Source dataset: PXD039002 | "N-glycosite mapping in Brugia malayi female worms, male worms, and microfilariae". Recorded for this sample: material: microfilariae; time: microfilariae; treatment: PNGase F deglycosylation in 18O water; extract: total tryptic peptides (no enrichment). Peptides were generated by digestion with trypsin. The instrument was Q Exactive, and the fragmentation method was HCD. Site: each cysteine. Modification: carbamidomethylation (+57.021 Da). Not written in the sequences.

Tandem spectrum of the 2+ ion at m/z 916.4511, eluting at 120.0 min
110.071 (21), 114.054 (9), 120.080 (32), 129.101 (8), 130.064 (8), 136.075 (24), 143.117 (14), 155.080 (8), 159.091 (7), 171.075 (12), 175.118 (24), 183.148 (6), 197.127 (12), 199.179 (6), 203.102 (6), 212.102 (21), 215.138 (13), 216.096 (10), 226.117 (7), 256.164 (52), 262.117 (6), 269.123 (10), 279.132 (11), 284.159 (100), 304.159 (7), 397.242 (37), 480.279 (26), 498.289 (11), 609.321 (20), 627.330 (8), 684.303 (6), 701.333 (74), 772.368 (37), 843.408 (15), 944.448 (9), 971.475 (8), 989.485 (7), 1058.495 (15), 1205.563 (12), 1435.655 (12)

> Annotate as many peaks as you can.
mz,ion
114.054,b1
120.080,immonium F
159.091,immonium W
171.075,b2
175.118,y1
197.127,int(IT-H2O)
212.102,int(PN)
215.138,int(IT)
216.096,int(NT)
256.164,a3
262.117,int(FN)
284.159,b3
304.159,y2
397.242,b4
480.279,b5-H2O
498.289,b5
609.321,b6-H2O
627.330,b6
684.303,y5-NH3
701.333,y5
772.368,y6
843.408,y7
944.448,y8
971.475,b9-H2O
989.485,b9
1058.495,y9
1205.563,y10
1435.655,y12

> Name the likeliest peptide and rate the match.
#1 [Acetyl]-AGLITEFNTAAPNWER, high

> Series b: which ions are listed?
b1, b2, b3, b4, b5, b6 and b9.

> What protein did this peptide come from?
BMA-ATLN-1, isoform h (Bm1_39950, A0A5S6PT94), residues 18 to 33 (shared; other genes: 1).

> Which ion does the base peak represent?
At m/z 284.159 the ion is b3, which denotes the first 3 residues (AGL), charge 1+.